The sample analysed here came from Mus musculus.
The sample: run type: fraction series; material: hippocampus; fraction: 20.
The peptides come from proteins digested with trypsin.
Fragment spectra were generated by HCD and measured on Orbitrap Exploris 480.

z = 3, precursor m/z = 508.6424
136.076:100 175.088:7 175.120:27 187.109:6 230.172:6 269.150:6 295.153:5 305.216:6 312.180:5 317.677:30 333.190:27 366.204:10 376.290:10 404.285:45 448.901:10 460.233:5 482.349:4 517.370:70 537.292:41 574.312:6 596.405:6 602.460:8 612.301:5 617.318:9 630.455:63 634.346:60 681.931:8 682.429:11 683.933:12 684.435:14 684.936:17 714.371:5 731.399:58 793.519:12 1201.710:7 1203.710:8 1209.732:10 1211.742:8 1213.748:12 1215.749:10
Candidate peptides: {"[TMTpro]-VLLYPPPQHR": "99%"}
Calculated monoisotopic mass: 1522.8945 Da
Precursor mass error: +7.1 ppm
Explained intensity: 75%
Bonds covered: 8 of 9
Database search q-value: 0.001
From protein: Brefeldin A-inhibited guanine nucleotide-exchange protein 3 (Arfgef3, Q3UGY8)
Order taken from the database: P7-Q8
Peak annotations:
136.076 → immonium Y
175.120 → y1+
269.150 → y4++
295.153 → y2-NH3+
305.216 → cleaved tag
312.180 → y2+
317.677 → y5++
366.204 → y6++
376.290 → a1+
404.285 → b1+
460.233 → int PPQH
517.370 → b2+
537.292 → y4+
602.460 → a3+
617.318 → y5-NH3+
630.455 → b3+
634.346 → y5+
714.371 → y6-NH3+
731.399 → y6+
793.519 → b4+